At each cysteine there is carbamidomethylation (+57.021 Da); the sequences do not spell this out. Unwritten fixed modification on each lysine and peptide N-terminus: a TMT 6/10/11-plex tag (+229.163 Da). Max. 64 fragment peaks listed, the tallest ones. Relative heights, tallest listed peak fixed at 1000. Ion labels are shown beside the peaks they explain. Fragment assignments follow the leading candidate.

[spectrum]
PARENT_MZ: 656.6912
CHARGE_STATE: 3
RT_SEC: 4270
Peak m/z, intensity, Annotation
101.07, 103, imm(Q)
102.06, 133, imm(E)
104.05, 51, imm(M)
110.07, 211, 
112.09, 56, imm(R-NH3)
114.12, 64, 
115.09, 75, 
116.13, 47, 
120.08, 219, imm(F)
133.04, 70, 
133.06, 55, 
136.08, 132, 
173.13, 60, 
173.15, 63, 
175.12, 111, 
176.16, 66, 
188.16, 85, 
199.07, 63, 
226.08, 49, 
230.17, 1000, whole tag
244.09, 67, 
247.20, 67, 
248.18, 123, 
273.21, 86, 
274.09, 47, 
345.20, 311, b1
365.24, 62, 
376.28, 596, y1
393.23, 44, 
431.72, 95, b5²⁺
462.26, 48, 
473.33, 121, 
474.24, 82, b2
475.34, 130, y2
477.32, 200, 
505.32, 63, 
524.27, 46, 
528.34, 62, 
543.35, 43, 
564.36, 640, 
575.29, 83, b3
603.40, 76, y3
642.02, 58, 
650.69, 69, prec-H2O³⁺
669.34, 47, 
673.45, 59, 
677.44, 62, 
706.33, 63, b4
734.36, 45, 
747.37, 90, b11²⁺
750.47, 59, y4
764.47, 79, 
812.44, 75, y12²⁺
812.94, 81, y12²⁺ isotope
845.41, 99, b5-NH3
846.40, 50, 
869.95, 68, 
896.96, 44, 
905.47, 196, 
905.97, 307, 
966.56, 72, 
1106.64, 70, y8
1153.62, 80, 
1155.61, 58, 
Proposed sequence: DETMRPSTAFQVK [99%]
Mods: only the fixed ones | Calculated mass: 1967.0552 Da | Mass error: -1.7 ppm | Matched intensity: 46% | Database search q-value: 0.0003

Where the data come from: The sample was prepared from Canis lupus familiaris. Cerebrospinal fluid proteomes of healthy dogs, dogs with idiopathic epilepsy with or without antiepileptic medication, and dogs with seizures due to structural brain abnormalities were compared. Individual samples were TMT-labelled and multiplexed with a pooled internal standard. Sample conditions: material: cerebrospinal fluid. The sample was digested using trypsin. Spectrometer: Q Exactive Plus.